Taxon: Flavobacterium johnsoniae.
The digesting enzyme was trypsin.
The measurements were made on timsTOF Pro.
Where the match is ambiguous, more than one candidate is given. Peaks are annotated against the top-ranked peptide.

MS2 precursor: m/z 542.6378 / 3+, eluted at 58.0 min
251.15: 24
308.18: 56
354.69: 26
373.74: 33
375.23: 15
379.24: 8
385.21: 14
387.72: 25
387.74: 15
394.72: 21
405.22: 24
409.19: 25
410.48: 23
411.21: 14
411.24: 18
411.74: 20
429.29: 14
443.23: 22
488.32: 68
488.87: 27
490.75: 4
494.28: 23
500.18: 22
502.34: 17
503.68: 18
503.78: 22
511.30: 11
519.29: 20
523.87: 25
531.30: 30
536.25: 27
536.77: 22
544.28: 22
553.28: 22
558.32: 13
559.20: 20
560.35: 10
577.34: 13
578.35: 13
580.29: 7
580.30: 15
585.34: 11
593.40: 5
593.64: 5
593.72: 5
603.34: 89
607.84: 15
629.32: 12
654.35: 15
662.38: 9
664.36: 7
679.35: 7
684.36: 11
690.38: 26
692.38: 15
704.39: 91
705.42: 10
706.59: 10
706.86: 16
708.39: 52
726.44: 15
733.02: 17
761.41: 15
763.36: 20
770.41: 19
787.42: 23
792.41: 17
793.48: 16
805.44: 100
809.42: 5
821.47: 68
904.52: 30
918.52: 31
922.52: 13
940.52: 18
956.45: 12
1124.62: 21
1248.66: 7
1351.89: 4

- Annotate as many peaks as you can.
  354.69 b6++, 375.23 y3, 379.24 b3, 411.24 b7++, 443.23 int LPTM, 488.32 y4, 503.78 b9-NH3++, 544.28 int PTMLT, 577.34 b5, 585.34 y5-H2O, 603.34 y5, 690.38 b6-H2O, 704.39 y6, 708.39 b6, 787.42 y7-H2O, 805.44 y7, 821.47 b7, 904.52 b8-H2O, 918.52 y8, 922.52 b8

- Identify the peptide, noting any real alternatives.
  * KHLPTMLTTDLSLR	99%